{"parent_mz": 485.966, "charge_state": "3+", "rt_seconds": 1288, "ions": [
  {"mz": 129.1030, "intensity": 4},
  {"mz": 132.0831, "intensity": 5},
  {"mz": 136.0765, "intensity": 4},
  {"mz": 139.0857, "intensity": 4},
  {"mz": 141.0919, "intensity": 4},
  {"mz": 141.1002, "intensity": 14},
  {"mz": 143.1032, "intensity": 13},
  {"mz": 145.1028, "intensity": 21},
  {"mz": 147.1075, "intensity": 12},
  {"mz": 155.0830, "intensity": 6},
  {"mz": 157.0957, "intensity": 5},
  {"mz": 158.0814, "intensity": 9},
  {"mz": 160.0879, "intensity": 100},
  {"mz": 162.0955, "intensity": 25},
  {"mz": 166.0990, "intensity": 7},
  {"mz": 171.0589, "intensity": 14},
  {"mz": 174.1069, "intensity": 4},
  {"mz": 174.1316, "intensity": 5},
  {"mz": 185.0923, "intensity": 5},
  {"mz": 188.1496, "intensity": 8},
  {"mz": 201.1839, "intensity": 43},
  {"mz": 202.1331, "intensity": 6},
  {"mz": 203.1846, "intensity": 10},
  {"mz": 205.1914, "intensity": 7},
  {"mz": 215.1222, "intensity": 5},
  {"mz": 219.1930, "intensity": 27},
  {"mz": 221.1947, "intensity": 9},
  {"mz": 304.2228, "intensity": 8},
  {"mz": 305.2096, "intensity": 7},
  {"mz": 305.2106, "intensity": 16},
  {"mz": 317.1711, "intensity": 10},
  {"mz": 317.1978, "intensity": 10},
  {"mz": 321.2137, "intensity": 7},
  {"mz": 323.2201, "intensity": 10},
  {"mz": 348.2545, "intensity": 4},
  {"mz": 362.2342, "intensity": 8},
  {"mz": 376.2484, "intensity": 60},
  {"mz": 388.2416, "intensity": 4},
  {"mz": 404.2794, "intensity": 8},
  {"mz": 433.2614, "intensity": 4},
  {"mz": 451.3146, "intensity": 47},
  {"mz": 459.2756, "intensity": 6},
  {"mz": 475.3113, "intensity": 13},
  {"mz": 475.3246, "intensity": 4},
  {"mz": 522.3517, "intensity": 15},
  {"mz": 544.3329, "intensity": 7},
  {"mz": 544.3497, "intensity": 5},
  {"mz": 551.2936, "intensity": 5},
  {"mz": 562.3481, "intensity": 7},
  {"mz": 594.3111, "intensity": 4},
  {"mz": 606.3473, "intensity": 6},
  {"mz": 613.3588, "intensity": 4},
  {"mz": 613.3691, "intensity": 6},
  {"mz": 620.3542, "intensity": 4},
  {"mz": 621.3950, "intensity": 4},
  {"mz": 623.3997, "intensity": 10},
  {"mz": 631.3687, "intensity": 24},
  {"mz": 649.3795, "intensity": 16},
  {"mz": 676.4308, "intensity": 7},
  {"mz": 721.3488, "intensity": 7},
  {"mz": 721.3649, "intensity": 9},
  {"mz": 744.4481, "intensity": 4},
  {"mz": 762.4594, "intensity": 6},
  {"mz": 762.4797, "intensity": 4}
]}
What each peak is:
y1 +K(itraq8) 451.3146
y2 +A 522.3517
y3 +T 623.3997
b1 +(itraq8)-A 376.2484
b3 +VS 562.3481
b4 +S 649.3795
b5 +L 762.4594
y4-18 676.4308
b3-18 544.3329
b4-18 631.3687
b5-18 744.4481
a1 348.2545
tag ion 305.2106
Call: (itraq8)-AVSSLATAK(itraq8) (secure, 99%)
PTMs: an iTRAQ 8-plex tag on the N-terminus and an iTRAQ 8-plex tag on K9 | Molecular formula: C50[13C]14H114N16[15N]2O19 | Calculated mass: 1454.8918 Da | Share of listed intensity explained: 30% | Cleavages seen: 7 of 8 | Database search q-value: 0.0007 | From protein: Serine/threonine-protein kinase DCLK1 (Dclk1, Q9JLM8) | Protein positions: 162-170 | Observed mass: 1454.876 Da

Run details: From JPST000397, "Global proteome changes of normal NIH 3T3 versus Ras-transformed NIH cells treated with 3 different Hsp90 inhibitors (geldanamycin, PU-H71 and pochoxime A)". Origin (species): Mus musculus. Sample details: material: cultured fibroblast cells; time: 24 h treatment; medium: DMEM with 10% fetal bovine serum; mixed in run: normal NIH-3T3 and Ras-transformed NIH-3T3 cells treated with vehicle (DMSO), geldanamycin, PU-H71 or pochoxime A. Proteolysis: trypsin. MS instrument: TripleTOF 5600.